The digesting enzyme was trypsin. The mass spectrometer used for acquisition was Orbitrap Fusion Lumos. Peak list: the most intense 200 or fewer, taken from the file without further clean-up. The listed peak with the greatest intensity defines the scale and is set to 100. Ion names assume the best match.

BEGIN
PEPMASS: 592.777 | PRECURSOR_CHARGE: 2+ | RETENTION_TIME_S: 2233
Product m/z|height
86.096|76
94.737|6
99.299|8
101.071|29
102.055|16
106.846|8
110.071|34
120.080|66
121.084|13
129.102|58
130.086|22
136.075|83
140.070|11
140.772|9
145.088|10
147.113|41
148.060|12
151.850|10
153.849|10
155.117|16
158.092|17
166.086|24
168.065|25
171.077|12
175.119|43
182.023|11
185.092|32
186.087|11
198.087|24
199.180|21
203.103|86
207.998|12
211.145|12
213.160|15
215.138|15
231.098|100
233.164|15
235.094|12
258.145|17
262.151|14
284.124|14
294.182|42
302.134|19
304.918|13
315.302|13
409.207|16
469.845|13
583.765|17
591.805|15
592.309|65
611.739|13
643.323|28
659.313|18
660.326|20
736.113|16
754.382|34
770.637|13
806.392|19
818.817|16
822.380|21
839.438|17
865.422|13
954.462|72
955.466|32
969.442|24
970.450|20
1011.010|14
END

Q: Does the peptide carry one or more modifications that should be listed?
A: No reportable modification.

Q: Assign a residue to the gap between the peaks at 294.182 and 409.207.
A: Observed 115.025, residue mass 115.027, matched to aspartate (D).

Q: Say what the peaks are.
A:
y1	147.11
y2	294.18
y3	409.21
y6	754.38
y8	954.46
b2	231.10
b3	302.13
y1-H2O	129.10
y1-NH3	130.09
b3-H2O	284.12
a2	203.10
imm. L/I	86.10
imm. E	102.06
imm. F	120.08
imm. F 13C	121.08
y8 13C	955.47

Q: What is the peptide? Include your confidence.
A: TEAETMLDFK - secure, 99%

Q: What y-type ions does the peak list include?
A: y1, y2, y3, y6 and y8.